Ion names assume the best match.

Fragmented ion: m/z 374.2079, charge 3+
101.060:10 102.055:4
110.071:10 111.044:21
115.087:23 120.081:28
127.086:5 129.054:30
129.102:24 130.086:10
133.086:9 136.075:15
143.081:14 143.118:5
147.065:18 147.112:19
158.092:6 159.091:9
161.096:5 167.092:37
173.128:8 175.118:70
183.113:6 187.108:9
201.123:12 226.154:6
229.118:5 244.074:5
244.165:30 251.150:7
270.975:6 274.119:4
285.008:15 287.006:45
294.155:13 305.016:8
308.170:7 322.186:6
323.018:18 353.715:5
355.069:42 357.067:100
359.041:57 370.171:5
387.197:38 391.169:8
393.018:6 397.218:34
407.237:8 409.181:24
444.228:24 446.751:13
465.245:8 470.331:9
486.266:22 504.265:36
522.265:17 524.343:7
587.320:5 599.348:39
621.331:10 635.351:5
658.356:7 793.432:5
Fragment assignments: 110.071 = immonium H, 158.092 = y1-NH3, 175.118 = y1, 201.123 = a2, 229.118 = b2, 370.171 = y3-NH3, 387.197 = y3, 397.218 = y6++, 407.237 = b7-H2O++, 409.181 = internal-DVH(+57.02), 446.751 = y7++, 486.266 = y4, 504.265 = y8++, 522.265 = b4, 599.348 = y5, 635.351 = b5, 793.432 = y6
Candidate peptides:
* IDVH(+57.02)LVPDR	good, 90%
Modifications: carbamidomethylation on H4
Formula: C49H81N15O15
Calculated mass: 1119.6037 Da
Mass error: -1.6 ppm
Cleavages seen: 7 of 8
Protein's organism: Homo sapiens
Measured neutral mass: 1119.602 Da
Order not fixed by the main ion series: P7-D8

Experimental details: In terms of species, the sample is from Homo sapiens. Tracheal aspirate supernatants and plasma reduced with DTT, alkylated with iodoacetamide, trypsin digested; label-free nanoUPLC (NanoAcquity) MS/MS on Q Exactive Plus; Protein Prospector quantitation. Sample conditions: material: blood plasma; clinical group: intubated premature infant with lung injury. The proteins underwent trypsin digestion. The technique used to fragment the peptides was HCD.